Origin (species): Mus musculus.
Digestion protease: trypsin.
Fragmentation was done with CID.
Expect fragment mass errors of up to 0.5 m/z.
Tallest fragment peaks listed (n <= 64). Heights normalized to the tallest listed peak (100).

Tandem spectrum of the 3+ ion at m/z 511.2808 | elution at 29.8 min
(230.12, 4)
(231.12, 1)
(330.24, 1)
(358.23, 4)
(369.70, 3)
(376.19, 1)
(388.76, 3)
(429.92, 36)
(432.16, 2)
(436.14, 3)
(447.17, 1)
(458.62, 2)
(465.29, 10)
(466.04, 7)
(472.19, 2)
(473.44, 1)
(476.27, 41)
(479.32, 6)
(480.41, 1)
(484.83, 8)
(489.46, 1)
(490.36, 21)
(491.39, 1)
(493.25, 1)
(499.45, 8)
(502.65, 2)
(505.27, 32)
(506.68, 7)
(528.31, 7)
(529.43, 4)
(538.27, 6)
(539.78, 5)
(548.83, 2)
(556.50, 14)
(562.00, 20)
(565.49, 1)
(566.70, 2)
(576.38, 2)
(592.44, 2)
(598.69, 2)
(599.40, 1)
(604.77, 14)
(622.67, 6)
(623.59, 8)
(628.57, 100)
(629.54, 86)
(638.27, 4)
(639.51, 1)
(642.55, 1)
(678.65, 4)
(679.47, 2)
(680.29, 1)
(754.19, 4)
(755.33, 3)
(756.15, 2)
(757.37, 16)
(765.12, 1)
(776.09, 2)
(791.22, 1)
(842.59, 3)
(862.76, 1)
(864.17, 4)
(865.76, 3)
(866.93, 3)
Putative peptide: (+229.16)-QPLTSPGSVSSSR [90%]
Calculated mass: 1530.8205 Da
Explained intensity: 14%
Bond coverage: 5 of 12
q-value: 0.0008
Protein: Dematin (Dmtn, Q9WV69)
Fragment annotation:
mz,ion
505.27,parent-18^3
490.36,b8-18^2
499.45,b8^2
358.23,b1
388.76,y8^2
436.14,y4
592.44,b10^2
548.83,b9^2